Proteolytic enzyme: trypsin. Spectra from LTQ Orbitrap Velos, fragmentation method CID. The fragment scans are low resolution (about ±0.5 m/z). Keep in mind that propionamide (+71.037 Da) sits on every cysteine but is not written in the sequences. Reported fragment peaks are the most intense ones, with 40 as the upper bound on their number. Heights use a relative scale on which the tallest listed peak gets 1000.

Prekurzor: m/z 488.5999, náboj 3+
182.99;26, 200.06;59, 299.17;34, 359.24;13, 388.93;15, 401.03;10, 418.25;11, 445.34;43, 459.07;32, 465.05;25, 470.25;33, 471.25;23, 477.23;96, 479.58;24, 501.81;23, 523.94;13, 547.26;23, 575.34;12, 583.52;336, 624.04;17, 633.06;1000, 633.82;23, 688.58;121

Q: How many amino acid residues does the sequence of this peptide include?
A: It contains 13 residues.

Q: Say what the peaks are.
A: 418.25 = y4; 547.26 = y5 +E; 501.81 = y9 2+; 583.52 = y10 2+ +Y; 633.06 = y11 2+ +V; 465.05 = y12 3+ +Q; 200.06 = b2 +AQ; 299.17 = b3 +V; 575.34 = b5 +YI; 688.58 = y12-NH3 2+ or b6

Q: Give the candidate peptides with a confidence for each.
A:
1. AQVYILTKEEGGR	almost certain, 99%

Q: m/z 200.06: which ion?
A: The peak at m/z 200.06 belongs to b2, i.e. the first 2 residues (AQ), charge 1+.

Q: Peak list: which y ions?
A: y4, y5, y9, y10, y11 and y12.

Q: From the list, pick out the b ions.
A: b2, b3 and b5.

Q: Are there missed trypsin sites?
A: After K8; 1 in total.